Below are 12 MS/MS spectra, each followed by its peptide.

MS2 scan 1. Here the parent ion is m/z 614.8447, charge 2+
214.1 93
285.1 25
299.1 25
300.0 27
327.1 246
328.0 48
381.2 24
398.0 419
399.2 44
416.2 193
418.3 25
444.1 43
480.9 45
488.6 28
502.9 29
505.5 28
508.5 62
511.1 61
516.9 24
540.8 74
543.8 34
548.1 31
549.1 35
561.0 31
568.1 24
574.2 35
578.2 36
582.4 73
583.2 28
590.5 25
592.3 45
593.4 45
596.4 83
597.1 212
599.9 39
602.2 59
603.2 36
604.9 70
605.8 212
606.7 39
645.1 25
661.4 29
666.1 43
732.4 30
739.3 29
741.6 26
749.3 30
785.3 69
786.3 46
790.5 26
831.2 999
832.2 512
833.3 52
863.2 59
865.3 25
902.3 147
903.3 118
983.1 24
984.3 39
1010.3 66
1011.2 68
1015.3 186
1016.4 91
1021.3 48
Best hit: NVLAPPFPFAR (high)
Elemental formula: C60H89N15O13
Mass error: -1.3 ppm
Cleavages seen: 5 of 10
Residues the ladder does not order: N1-V2, P8-R11
Assigned peaks:
214.1 93 b2
285.1 25 none
299.1 25 a3
300.0 27 none
327.1 246 b3
328.0 48 none
381.2 24 b4-NH3
398.0 419 b4
399.2 44 b4 iso1
416.2 193 y7²⁺
418.3 25 none
444.1 43 none
480.9 45 none
488.6 28 none
502.9 29 none
505.5 28 none
508.5 62 none
511.1 61 none
516.9 24 none
540.8 74 none
543.8 34 none
548.1 31 none
549.1 35 none
561.0 31 none
568.1 24 none
574.2 35 b6-H2O
578.2 36 none
582.4 73 none
583.2 28 none
590.5 25 none
592.3 45 b6
593.4 45 none
596.4 83 none
597.1 212 none
599.9 39 none
602.2 59 none
603.2 36 none
604.9 70 none
605.8 212 precursor-H2O²⁺
606.7 39 none
645.1 25 none
661.4 29 none
666.1 43 none
732.4 30 none
739.3 29 b7
741.6 26 none
749.3 30 none
785.3 69 none
786.3 46 none
790.5 26 none
831.2 999 y7
832.2 512 y7 iso1
833.3 52 none
863.2 59 none
865.3 25 none
902.3 147 y8
903.3 118 none
983.1 24 none
984.3 39 none
1010.3 66 none
1011.2 68 none
1015.3 186 y9
1016.4 91 y9 iso1
1021.3 48 none

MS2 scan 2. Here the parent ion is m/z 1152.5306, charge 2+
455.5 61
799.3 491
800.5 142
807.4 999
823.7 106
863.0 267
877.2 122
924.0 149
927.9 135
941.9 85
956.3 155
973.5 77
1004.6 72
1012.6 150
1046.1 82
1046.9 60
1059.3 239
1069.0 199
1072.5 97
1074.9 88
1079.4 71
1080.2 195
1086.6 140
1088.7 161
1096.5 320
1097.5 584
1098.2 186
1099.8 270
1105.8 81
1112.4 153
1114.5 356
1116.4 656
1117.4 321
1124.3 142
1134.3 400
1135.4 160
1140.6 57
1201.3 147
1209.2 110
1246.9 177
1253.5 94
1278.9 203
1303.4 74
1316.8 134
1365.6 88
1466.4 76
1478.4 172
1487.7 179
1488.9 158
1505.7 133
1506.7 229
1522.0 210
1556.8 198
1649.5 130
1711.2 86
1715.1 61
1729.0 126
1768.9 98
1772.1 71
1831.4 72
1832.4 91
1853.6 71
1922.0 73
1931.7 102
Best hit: DVMETGDPSTETEIPETVPTR (fairly high)
Elemental formula: C95H154N24O40S
Mass error: -0.4 ppm
Cleavages seen: 4 of 20
Residues the ladder does not order: D1-T5, G6-D7, P8-I14, P15-V18, P19-R21
Assigned peaks:
455.5 61 none
799.3 491 y7
800.5 142 none
807.4 999 none
823.7 106 none
863.0 267 none
877.2 122 none
924.0 149 none
927.9 135 none
941.9 85 none
956.3 155 none
973.5 77 none
1004.6 72 none
1012.6 150 none
1046.1 82 none
1046.9 60 none
1059.3 239 none
1069.0 199 none
1072.5 97 none
1074.9 88 none
1079.4 71 none
1080.2 195 none
1086.6 140 none
1088.7 161 none
1096.5 320 none
1097.5 584 none
1098.2 186 none
1099.8 270 none
1105.8 81 none
1112.4 153 none
1114.5 356 none
1116.4 656 none
1117.4 321 none
1124.3 142 none
1134.3 400 none
1135.4 160 none
1140.6 57 none
1201.3 147 none
1209.2 110 none
1246.9 177 none
1253.5 94 y11-H2O
1278.9 203 none
1303.4 74 none
1316.8 134 none
1365.6 88 none
1466.4 76 none
1478.4 172 none
1487.7 179 b14-H2O
1488.9 158 b14-H2O iso1
1505.7 133 b14
1506.7 229 none
1522.0 210 none
1556.8 198 y14
1649.5 130 none
1711.2 86 none
1715.1 61 none
1729.0 126 y16
1768.9 98 none
1772.1 71 none
1831.4 72 none
1832.4 91 none
1853.6 71 none
1922.0 73 none
1931.7 102 b18

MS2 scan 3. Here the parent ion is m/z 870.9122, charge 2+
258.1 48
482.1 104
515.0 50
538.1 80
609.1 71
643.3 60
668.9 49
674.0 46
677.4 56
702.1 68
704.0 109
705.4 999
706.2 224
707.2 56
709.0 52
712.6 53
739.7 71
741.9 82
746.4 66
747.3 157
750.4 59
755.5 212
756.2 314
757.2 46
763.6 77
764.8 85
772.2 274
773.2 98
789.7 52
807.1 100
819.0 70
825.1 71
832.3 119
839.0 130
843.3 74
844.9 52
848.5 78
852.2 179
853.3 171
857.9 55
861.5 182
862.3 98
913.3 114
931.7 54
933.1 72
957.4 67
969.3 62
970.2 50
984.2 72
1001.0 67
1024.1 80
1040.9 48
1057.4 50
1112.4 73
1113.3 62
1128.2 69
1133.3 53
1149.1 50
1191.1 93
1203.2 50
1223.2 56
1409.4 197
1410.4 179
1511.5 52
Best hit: VMTPAEQLVYAM[Oxidation]DEK (high)
Elemental formula: C75H121N17O26S2
Mass error: -0.7 ppm
Cleavages seen: 7 of 14
Residues the ladder does not order: V1-M2, P4-E6, L8-V9, M12-K15
Assigned peaks:
258.1 48 y2-H2O
482.1 104 b5-H2O
515.0 50 none
538.1 80 y4
609.1 71 y5
643.3 60 none
668.9 49 none
674.0 46 none
677.4 56 none
702.1 68 none
704.0 109 none
705.4 999 y12²⁺
706.2 224 none
707.2 56 none
709.0 52 none
712.6 53 none
739.7 71 none
741.9 82 none
746.4 66 none
747.3 157 none
750.4 59 none
755.5 212 none
756.2 314 y13²⁺
757.2 46 none
763.6 77 none
764.8 85 none
772.2 274 y6
773.2 98 y6 iso1
789.7 52 none
807.1 100 none
819.0 70 none
825.1 71 none
832.3 119 none
839.0 130 none
843.3 74 none
844.9 52 none
848.5 78 none
852.2 179 b8-H2O
853.3 171 none
857.9 55 none
861.5 182 precursor-H2O²⁺
862.3 98 none
913.3 114 none
931.7 54 none
933.1 72 none
957.4 67 none
969.3 62 b9
970.2 50 none
984.2 72 y8
1001.0 67 none
1024.1 80 none
1040.9 48 none
1057.4 50 none
1112.4 73 y9
1113.3 62 y9 iso1
1128.2 69 none
1133.3 53 none
1149.1 50 none
1191.1 93 none
1203.2 50 none
1223.2 56 none
1409.4 197 y12
1410.4 179 y12 iso1
1511.5 52 none

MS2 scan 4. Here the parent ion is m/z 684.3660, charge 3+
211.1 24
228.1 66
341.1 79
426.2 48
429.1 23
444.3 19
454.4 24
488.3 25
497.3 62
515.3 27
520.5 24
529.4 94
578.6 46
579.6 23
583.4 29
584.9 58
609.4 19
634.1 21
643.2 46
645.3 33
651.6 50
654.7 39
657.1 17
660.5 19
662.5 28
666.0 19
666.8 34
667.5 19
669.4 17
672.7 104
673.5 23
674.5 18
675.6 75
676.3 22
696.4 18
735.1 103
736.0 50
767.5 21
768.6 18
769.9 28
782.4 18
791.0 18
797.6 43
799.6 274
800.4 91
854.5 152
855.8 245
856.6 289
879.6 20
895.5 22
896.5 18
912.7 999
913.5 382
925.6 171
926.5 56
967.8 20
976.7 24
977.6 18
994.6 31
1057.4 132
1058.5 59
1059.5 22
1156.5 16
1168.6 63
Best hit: VQLLEIAQVPDEHVGEFK (high)
Elemental formula: C93H147N23O29
Mass error: +1.3 ppm
Cleavages seen: 8 of 17
Residues the ladder does not order: V1-Q2, I6-A7, P10-E16, F17-K18
Assigned peaks:
211.1 24 b2-NH3
228.1 66 b2
341.1 79 b3
426.2 48 none
429.1 23 none
444.3 19 none
454.4 24 b4
488.3 25 none
497.3 62 none
515.3 27 none
520.5 24 none
529.4 94 y9²⁺
578.6 46 y10²⁺
579.6 23 none
583.4 29 b5
584.9 58 none
609.4 19 none
634.1 21 none
643.2 46 none
645.3 33 none
651.6 50 none
654.7 39 none
657.1 17 none
660.5 19 none
662.5 28 none
666.0 19 none
666.8 34 none
667.5 19 none
669.4 17 none
672.7 104 none
673.5 23 none
674.5 18 none
675.6 75 none
676.3 22 none
696.4 18 none
735.1 103 y13²⁺
736.0 50 none
767.5 21 b7
768.6 18 none
769.9 28 none
782.4 18 none
791.0 18 none
797.6 43 none
799.6 274 y14²⁺
800.4 91 none
854.5 152 none
855.8 245 y15²⁺
856.6 289 none
879.6 20 b16²⁺
895.5 22 b8
896.5 18 none
912.7 999 y16²⁺
913.5 382 none
925.6 171 none
926.5 56 none
967.8 20 none
976.7 24 none
977.6 18 none
994.6 31 b9
1057.4 132 y9
1058.5 59 y9 iso1
1059.5 22 none
1156.5 16 y10
1168.6 63 none

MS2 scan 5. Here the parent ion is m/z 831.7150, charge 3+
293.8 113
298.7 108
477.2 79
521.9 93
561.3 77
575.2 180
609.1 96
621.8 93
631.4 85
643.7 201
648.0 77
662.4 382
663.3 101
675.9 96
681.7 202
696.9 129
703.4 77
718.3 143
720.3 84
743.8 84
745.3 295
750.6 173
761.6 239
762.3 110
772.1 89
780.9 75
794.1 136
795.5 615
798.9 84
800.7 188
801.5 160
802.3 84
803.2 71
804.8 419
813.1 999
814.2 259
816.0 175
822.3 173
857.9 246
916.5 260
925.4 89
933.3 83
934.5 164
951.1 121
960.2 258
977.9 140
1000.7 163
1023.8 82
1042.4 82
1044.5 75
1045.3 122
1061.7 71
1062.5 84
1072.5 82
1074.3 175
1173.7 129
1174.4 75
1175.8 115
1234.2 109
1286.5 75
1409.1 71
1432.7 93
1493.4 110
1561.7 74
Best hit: EPIAESSAM[Oxidation]QDQEGATAVSVEEAK (fairly high)
Elemental formula: C101H165N27O44S
Mass error: +0.3 ppm
Cleavages seen: 9 of 23
Residues the ladder does not order: E1-E5, S6-M9, Q10-E13, T16-A17, V20-E21, E22-K24
Assigned peaks:
293.8 113 none
298.7 108 none
477.2 79 none
521.9 93 none
561.3 77 none
575.2 180 y5
609.1 96 none
621.8 93 none
631.4 85 none
643.7 201 none
648.0 77 none
662.4 382 y6
663.3 101 y6 iso1
675.9 96 none
681.7 202 none
696.9 129 none
703.4 77 none
718.3 143 none
720.3 84 none
743.8 84 none
745.3 295 b14²⁺
750.6 173 none
761.6 239 y7
762.3 110 none
772.1 89 none
780.9 75 b15²⁺
794.1 136 none
795.5 615 none
798.9 84 none
800.7 188 none
801.5 160 none
802.3 84 none
803.2 71 none
804.8 419 none
813.1 999 none
814.2 259 none
816.0 175 none
822.3 173 none
857.9 246 b17-H2O²⁺
916.5 260 b18²⁺ or y9-NH3
925.4 89 none
933.3 83 none
934.5 164 none
951.1 121 b19-H2O²⁺
960.2 258 b19²⁺
977.9 140 y19²⁺
1000.7 163 b20-H2O²⁺
1023.8 82 none
1042.4 82 y20²⁺ or b10-H2O
1044.5 75 y11-NH3
1045.3 122 none
1061.7 71 y11
1062.5 84 none
1072.5 82 none
1074.3 175 b21²⁺
1173.7 129 none
1174.4 75 none
1175.8 115 none
1234.2 109 none
1286.5 75 b12-NH3
1409.1 71 none
1432.7 93 b13
1493.4 110 none
1561.7 74 y15

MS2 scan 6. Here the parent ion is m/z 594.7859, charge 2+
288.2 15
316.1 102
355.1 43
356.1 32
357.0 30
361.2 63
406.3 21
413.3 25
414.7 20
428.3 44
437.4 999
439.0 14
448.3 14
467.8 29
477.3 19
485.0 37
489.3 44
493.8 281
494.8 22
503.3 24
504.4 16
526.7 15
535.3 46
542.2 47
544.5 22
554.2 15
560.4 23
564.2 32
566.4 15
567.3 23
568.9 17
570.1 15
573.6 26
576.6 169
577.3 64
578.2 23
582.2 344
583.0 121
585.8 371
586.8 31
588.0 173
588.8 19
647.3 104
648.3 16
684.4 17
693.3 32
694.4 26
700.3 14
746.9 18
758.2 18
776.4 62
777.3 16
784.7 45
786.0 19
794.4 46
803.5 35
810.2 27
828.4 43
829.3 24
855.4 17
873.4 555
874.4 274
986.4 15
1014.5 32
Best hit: SDLPEGTQWR (high)
Elemental formula: C51H77N15O18
Mass error: +0.1 ppm
Cleavages seen: 7 of 9
Residues the ladder does not order: S1-D2, G6-T7
Assigned peaks:
288.2 15 none
316.1 102 b3
355.1 43 none
356.1 32 none
357.0 30 none
361.2 63 y2
406.3 21 none
413.3 25 b4
414.7 20 none
428.3 44 none
437.4 999 y7²⁺
439.0 14 none
448.3 14 none
467.8 29 none
477.3 19 none
485.0 37 none
489.3 44 y3
493.8 281 y8²⁺
494.8 22 none
503.3 24 none
504.4 16 none
526.7 15 none
535.3 46 none
542.2 47 b5
544.5 22 none
554.2 15 none
560.4 23 none
564.2 32 none
566.4 15 none
567.3 23 none
568.9 17 none
570.1 15 none
573.6 26 none
576.6 169 none
577.3 64 none
578.2 23 none
582.2 344 none
583.0 121 none
585.8 371 precursor-H2O²⁺
586.8 31 none
588.0 173 none
588.8 19 none
647.3 104 y5
648.3 16 y5 iso1
684.4 17 none
693.3 32 none
694.4 26 none
700.3 14 b7
746.9 18 none
758.2 18 none
776.4 62 y6
777.3 16 y6 iso1
784.7 45 none
786.0 19 none
794.4 46 none
803.5 35 none
810.2 27 none
828.4 43 b8
829.3 24 b8 iso1
855.4 17 none
873.4 555 y7
874.4 274 y7 iso1
986.4 15 none
1014.5 32 b9

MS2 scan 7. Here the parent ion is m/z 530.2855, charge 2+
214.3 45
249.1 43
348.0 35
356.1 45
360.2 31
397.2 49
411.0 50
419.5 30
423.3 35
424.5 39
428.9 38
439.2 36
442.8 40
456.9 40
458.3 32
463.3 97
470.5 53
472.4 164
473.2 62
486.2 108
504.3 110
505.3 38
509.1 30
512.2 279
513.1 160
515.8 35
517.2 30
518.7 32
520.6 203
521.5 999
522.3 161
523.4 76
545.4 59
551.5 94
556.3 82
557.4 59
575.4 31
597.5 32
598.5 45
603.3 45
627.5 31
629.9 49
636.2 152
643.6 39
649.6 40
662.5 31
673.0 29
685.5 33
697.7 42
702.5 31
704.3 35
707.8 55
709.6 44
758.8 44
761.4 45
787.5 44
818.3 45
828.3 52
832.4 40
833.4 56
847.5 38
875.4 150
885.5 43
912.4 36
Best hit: IASTMPVNAR (fairly high)
Elemental formula: C44H78N14O14S
Mass error: +2.1 ppm
Cleavages seen: 4 of 9
Residues the ladder does not order: I1-A2, S3-M5, P6-V7, N8-A9
Assigned peaks:
214.3 45 none
249.1 43 none
348.0 35 none
356.1 45 none
360.2 31 y3
397.2 49 none
411.0 50 none
419.5 30 none
423.3 35 none
424.5 39 none
428.9 38 none
439.2 36 none
442.8 40 none
456.9 40 none
458.3 32 none
463.3 97 none
470.5 53 none
472.4 164 none
473.2 62 none
486.2 108 b5-H2O
504.3 110 b5
505.3 38 b5 iso1
509.1 30 none
512.2 279 none
513.1 160 none
515.8 35 none
517.2 30 none
518.7 32 none
520.6 203 none
521.5 999 precursor-H2O²⁺
522.3 161 none
523.4 76 none
545.4 59 none
551.5 94 none
556.3 82 y5
557.4 59 none
575.4 31 none
597.5 32 none
598.5 45 none
603.3 45 none
627.5 31 none
629.9 49 none
636.2 152 none
643.6 39 none
649.6 40 none
662.5 31 none
673.0 29 none
685.5 33 none
697.7 42 none
702.5 31 none
704.3 35 none
707.8 55 none
709.6 44 none
758.8 44 none
761.4 45 none
787.5 44 none
818.3 45 none
828.3 52 none
832.4 40 none
833.4 56 none
847.5 38 none
875.4 150 y8
885.5 43 b9
912.4 36 none

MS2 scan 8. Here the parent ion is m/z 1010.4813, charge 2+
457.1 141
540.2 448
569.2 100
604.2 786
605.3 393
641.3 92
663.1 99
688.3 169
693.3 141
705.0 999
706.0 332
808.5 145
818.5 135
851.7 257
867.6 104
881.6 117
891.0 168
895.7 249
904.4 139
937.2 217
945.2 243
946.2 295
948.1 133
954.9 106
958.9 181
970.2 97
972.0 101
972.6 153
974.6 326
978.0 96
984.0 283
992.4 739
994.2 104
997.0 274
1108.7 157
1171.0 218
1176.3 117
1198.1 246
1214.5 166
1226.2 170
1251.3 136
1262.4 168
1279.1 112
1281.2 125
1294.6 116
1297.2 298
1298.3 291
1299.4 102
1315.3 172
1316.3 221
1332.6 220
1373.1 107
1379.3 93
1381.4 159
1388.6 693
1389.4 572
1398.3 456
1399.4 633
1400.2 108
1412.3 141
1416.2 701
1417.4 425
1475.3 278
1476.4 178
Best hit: ADVTGTSPDEQTITPGGM[Oxidation]VK (fairly high)
Elemental formula: C83H138N22O34S
Mass error: +0.7 ppm
Cleavages seen: 7 of 19
Residues the ladder does not order: D2-V3, T4-T6, P8-D9, E10-I13, P15-K20
Assigned peaks:
457.1 141 none
540.2 448 none
569.2 100 none
604.2 786 y6
605.3 393 y6 iso1
641.3 92 none
663.1 99 none
688.3 169 none
693.3 141 none
705.0 999 y7
706.0 332 y7 iso1
808.5 145 none
818.5 135 none
851.7 257 none
867.6 104 y17²⁺
881.6 117 none
891.0 168 none
895.7 249 none
904.4 139 none
937.2 217 none
945.2 243 none
946.2 295 none
948.1 133 none
954.9 106 none
958.9 181 none
970.2 97 none
972.0 101 none
972.6 153 none
974.6 326 y19²⁺
978.0 96 none
984.0 283 none
992.4 739 none
994.2 104 none
997.0 274 none
1108.7 157 none
1171.0 218 none
1176.3 117 y11
1198.1 246 none
1214.5 166 none
1226.2 170 none
1251.3 136 none
1262.4 168 none
1279.1 112 none
1281.2 125 none
1294.6 116 none
1297.2 298 b13-H2O
1298.3 291 none
1299.4 102 none
1315.3 172 b13
1316.3 221 none
1332.6 220 none
1373.1 107 none
1379.3 93 none
1381.4 159 none
1388.6 693 y13
1389.4 572 y13 iso1
1398.3 456 b14-H2O
1399.4 633 b14-NH3
1400.2 108 b14-NH3 iso1
1412.3 141 none
1416.2 701 b14
1417.4 425 b14 iso1
1475.3 278 y14
1476.4 178 y14 iso1

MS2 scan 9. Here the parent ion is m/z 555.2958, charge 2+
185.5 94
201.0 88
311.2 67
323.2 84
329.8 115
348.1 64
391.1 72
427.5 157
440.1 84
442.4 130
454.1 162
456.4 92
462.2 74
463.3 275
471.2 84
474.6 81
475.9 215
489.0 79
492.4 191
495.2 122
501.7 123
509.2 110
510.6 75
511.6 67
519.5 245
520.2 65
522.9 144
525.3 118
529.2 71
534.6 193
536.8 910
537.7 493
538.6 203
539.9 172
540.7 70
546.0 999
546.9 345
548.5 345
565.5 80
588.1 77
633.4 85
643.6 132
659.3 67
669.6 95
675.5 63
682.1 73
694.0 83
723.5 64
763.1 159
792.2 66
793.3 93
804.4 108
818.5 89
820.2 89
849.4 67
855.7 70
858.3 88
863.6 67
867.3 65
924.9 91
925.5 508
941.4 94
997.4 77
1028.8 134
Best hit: LAYDTAGTVAK (fairly high)
Elemental formula: C49H80N12O17
Mass error: +0.5 ppm
Cleavages seen: 4 of 10
Residues the ladder does not order: L1-A2, T5-T8, V9-K11
Assigned peaks:
185.5 94 none
201.0 88 none
311.2 67 none
323.2 84 none
329.8 115 none
348.1 64 b3
391.1 72 none
427.5 157 none
440.1 84 none
442.4 130 none
454.1 162 none
456.4 92 none
462.2 74 none
463.3 275 b4
471.2 84 none
474.6 81 none
475.9 215 none
489.0 79 none
492.4 191 none
495.2 122 none
501.7 123 none
509.2 110 none
510.6 75 none
511.6 67 none
519.5 245 none
520.2 65 none
522.9 144 none
525.3 118 none
529.2 71 none
534.6 193 none
536.8 910 none
537.7 493 none
538.6 203 none
539.9 172 none
540.7 70 none
546.0 999 precursor-H2O²⁺
546.9 345 none
548.5 345 none
565.5 80 none
588.1 77 none
633.4 85 none
643.6 132 none
659.3 67 none
669.6 95 none
675.5 63 none
682.1 73 none
694.0 83 none
723.5 64 none
763.1 159 none
792.2 66 none
793.3 93 b8
804.4 108 none
818.5 89 none
820.2 89 none
849.4 67 none
855.7 70 none
858.3 88 none
863.6 67 none
867.3 65 none
924.9 91 none
925.5 508 y9
941.4 94 none
997.4 77 none
1028.8 134 none

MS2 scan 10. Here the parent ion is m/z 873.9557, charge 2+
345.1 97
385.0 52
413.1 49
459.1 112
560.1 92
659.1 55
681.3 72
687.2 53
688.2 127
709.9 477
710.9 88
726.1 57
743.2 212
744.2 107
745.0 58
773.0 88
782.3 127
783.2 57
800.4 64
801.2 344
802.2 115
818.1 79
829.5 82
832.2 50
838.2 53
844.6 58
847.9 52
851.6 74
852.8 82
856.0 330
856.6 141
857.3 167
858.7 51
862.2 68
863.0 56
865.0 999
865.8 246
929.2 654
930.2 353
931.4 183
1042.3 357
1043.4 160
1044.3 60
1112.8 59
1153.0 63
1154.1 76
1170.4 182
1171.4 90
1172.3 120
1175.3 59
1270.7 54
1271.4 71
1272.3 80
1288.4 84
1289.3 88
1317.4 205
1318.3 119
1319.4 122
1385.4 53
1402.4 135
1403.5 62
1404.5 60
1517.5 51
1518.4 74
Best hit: QTSIFQIGEGNINPTK (high)
Elemental formula: C76H123N21O26
Mass error: +1.2 ppm
Cleavages seen: 9 of 15
Residues the ladder does not order: Q1-T2, S3-I4, G8-E9, G10-N11, P14-K16
Assigned peaks:
345.1 97 y3
385.0 52 none
413.1 49 b4-NH3
459.1 112 y4
560.1 92 b5-NH3
659.1 55 y12²⁺
681.3 72 none
687.2 53 b6-H2O
688.2 127 b6-NH3
709.9 477 none
710.9 88 none
726.1 57 y7-NH3
743.2 212 y7
744.2 107 y7 iso1
745.0 58 none
773.0 88 none
782.3 127 none
783.2 57 none
800.4 64 none
801.2 344 b7-NH3
802.2 115 b7-NH3 iso1
818.1 79 b7
829.5 82 none
832.2 50 none
838.2 53 none
844.6 58 none
847.9 52 none
851.6 74 none
852.8 82 none
856.0 330 none
856.6 141 none
857.3 167 b8-H2O
858.7 51 none
862.2 68 none
863.0 56 none
865.0 999 precursor-H2O²⁺
865.8 246 none
929.2 654 y9
930.2 353 y9 iso1
931.4 183 none
1042.3 357 y10
1043.4 160 y10 iso1
1044.3 60 none
1112.8 59 none
1153.0 63 none
1154.1 76 none
1170.4 182 y11
1171.4 90 y11 iso1
1172.3 120 none
1175.3 59 b11
1270.7 54 none
1271.4 71 b12-NH3
1272.3 80 none
1288.4 84 b12
1289.3 88 none
1317.4 205 y12
1318.3 119 y12 iso1
1319.4 122 none
1385.4 53 b13-NH3
1402.4 135 b13
1403.5 62 b13 iso1
1404.5 60 none
1517.5 51 y14
1518.4 74 none

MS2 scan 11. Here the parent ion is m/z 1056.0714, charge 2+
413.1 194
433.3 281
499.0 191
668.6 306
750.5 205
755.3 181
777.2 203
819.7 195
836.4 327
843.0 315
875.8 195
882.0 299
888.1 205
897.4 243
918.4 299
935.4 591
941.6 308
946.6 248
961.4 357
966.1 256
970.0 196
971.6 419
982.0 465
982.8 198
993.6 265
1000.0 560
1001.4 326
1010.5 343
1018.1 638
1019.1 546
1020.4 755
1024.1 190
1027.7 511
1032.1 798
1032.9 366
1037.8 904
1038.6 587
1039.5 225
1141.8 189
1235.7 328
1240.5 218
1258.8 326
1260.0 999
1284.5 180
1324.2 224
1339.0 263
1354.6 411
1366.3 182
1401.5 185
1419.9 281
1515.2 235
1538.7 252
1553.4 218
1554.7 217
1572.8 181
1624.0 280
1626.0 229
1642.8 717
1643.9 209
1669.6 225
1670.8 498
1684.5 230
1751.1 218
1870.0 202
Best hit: LQNLAGQQSSIVDSLDPVVK (high)
Elemental formula: C91H155N25O32
Mass error: +0.6 ppm
Cleavages seen: 9 of 19
Residues the ladder does not order: N3-L4, A5-Q8, V12-D13, S14-L15, P17-K20
Assigned peaks:
413.1 194 none
433.3 281 none
499.0 191 none
668.6 306 none
750.5 205 none
755.3 181 none
777.2 203 none
819.7 195 none
836.4 327 b8-NH3
843.0 315 none
875.8 195 none
882.0 299 none
888.1 205 none
897.4 243 none
918.4 299 none
935.4 591 y18²⁺
941.6 308 none
946.6 248 none
961.4 357 none
966.1 256 none
970.0 196 none
971.6 419 y9
982.0 465 none
982.8 198 none
993.6 265 none
1000.0 560 y19²⁺
1001.4 326 none
1010.5 343 none
1018.1 638 none
1019.1 546 none
1020.4 755 none
1024.1 190 none
1027.7 511 b10
1032.1 798 none
1032.9 366 none
1037.8 904 none
1038.6 587 none
1039.5 225 none
1141.8 189 none
1235.7 328 none
1240.5 218 none
1258.8 326 y12
1260.0 999 none
1284.5 180 none
1324.2 224 none
1339.0 263 none
1354.6 411 b13
1366.3 182 none
1401.5 185 none
1419.9 281 none
1515.2 235 none
1538.7 252 none
1553.4 218 none
1554.7 217 b15
1572.8 181 none
1624.0 280 none
1626.0 229 none
1642.8 717 y16
1643.9 209 y16 iso1
1669.6 225 b16
1670.8 498 none
1684.5 230 none
1751.1 218 none
1870.0 202 y18

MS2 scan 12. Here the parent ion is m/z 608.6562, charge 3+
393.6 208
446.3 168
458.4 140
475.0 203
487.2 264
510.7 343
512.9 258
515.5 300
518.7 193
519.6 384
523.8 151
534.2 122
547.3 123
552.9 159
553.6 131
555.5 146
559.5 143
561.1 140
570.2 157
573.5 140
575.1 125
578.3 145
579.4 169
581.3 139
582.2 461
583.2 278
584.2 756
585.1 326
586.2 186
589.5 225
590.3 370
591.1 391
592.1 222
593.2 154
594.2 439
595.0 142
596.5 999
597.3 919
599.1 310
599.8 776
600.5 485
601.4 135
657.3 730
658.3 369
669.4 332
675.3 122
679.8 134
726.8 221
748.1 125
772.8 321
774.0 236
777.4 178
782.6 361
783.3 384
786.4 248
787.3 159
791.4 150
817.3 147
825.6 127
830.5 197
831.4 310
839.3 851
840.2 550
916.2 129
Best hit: AYHPIPTEEEGINLIK (high)
Elemental formula: C83H130N20O26
Mass error: +0.1 ppm
Cleavages seen: 9 of 15
Residues the ladder does not order: A1-I5, T7-E8, N13-L14
Assigned peaks:
393.6 208 none
446.3 168 none
458.4 140 y8²⁺
475.0 203 none
487.2 264 y4
510.7 343 none
512.9 258 none
515.5 300 none
518.7 193 none
519.6 384 b9²⁺
523.8 151 none
534.2 122 none
547.3 123 none
552.9 159 none
553.6 131 none
555.5 146 none
559.5 143 none
561.1 140 none
570.2 157 none
573.5 140 y10²⁺
575.1 125 none
578.3 145 none
579.4 169 none
581.3 139 none
582.2 461 b5
583.2 278 none
584.2 756 b10²⁺
585.1 326 none
586.2 186 none
589.5 225 none
590.3 370 none
591.1 391 none
592.1 222 none
593.2 154 none
594.2 439 none
595.0 142 none
596.5 999 none
597.3 919 none
599.1 310 none
599.8 776 none
600.5 485 y5
601.4 135 y5 iso1
657.3 730 y6
658.3 369 y6 iso1
669.4 332 b12²⁺
675.3 122 none
679.8 134 none
726.8 221 y13²⁺ or b13²⁺
748.1 125 none
772.8 321 none
774.0 236 none
777.4 178 none
782.6 361 none
783.3 384 b14²⁺
786.4 248 y7
787.3 159 y7 iso1
791.4 150 none
817.3 147 none
825.6 127 none
830.5 197 none
831.4 310 none
839.3 851 b15²⁺
840.2 550 none
916.2 129 none

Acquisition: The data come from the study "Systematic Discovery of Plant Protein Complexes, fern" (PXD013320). Source species: Ceratopteris richardii. Proteolytic enzyme: trypsin. Analysis was carried out on Orbitrap Fusion. Fragment masses are of low resolution, good to about 0.5 m/z.